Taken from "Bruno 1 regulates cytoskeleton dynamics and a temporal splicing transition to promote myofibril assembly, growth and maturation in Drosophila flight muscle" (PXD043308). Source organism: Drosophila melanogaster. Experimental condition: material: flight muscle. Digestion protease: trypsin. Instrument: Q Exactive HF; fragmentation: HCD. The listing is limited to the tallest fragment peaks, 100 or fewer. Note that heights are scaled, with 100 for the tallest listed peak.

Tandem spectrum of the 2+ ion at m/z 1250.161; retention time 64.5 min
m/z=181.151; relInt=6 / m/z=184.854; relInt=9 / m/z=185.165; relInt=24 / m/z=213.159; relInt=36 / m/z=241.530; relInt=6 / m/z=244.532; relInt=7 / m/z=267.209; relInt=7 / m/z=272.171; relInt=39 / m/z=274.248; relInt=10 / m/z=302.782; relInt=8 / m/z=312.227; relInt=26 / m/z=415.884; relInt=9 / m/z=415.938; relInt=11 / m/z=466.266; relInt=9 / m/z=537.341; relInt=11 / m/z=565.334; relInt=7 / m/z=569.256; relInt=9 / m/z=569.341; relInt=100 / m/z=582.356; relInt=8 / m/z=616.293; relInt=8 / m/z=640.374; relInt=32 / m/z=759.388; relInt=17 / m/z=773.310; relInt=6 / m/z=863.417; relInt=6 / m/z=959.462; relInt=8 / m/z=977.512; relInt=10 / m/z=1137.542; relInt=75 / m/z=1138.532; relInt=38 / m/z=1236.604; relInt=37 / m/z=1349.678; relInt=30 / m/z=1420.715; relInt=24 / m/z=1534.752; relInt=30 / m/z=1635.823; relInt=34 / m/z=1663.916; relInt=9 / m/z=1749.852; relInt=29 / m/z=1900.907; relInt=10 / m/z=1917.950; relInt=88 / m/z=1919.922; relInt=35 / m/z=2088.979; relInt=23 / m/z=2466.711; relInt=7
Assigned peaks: 272.171 = y2+ +PR, 569.341 = y5+ +PSI, 640.374 = y6+ +A, 977.512 = y9+ +SSY, 1137.542 = y10+ +C[Carbamidomethyl], 1236.604 = y11+ +V, 1349.678 = y12+ +L, 1420.715 = y13+ +A, 1534.752 = y14+ +N, 1635.823 = y15+ +T, 1749.852 = y16+ +N, 1917.950 = y18+ +PA, 959.462 = y18++, 2088.979 = y20+ +GN, 213.159 = b2+ +VL, 312.227 = b3+ +V, 582.356 = b6+ +VGN, 759.388 = y14-NH3++, 1900.907 = y18-NH3+, 565.334 = b6-NH3+, 185.165 = a2+
Peptide matches:
1. VLVVGNPANTNALVC[Carbamidomethyl]SSYAPSIPR (confident, 99%)
PTMs: carbamidomethylation on C15; Monoisotopic mass: 2498.2951 Da; Backbone bonds with an ion: 15 of 23; Measured neutral mass: 2498.307 Da; Order not shown by the fragments: V1-L2, G5-N6, P7-A8, S16-Y18, P20-I22, P23-R24